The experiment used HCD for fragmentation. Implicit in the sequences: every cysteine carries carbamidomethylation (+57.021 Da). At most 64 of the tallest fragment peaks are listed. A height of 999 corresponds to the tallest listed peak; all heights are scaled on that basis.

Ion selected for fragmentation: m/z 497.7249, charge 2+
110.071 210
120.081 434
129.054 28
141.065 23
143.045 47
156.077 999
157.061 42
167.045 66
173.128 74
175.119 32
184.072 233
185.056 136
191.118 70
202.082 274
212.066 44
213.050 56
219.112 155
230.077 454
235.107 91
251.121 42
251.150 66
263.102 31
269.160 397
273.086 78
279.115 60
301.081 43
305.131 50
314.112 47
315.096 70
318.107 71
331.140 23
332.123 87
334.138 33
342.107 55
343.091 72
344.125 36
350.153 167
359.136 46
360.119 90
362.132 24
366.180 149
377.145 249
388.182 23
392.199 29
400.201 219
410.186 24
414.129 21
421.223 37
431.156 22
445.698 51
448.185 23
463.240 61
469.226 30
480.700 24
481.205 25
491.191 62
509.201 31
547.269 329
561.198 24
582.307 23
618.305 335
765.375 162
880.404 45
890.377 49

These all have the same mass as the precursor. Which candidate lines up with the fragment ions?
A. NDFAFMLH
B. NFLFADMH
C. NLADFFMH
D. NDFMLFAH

Result: A, NDFAFMLH.

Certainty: high
Identified fragments:
m/z 156.08: y1
m/z 269.16: y2
m/z 400.20: y3
m/z 547.27: y4
m/z 618.31: y5
m/z 765.38: y6
m/z 880.40: y7
m/z 230.08: b2
m/z 377.15: b3
m/z 448.19: b4
m/z 251.15: y2-H2O
m/z 212.07: b2-H2O
m/z 213.05: b2-NH3
m/z 359.14: b3-H2O
m/z 360.12: b3-NH3
m/z 431.16: b4-NH3
m/z 202.08: a2
m/z 191.12: internal FA-CO
m/z 219.11: internal FA
m/z 235.11: internal DF-CO
m/z 251.12: internal FM-CO
m/z 263.10: internal DF
m/z 279.12: internal FM
m/z 334.14: internal DFA
m/z 350.15: internal AFM
m/z 366.18: internal FAF
m/z 392.20: internal FML
m/z 463.24: internal AFML
m/z 481.21: internal DFAF
m/z 110.07: H immonium
m/z 120.08: F immonium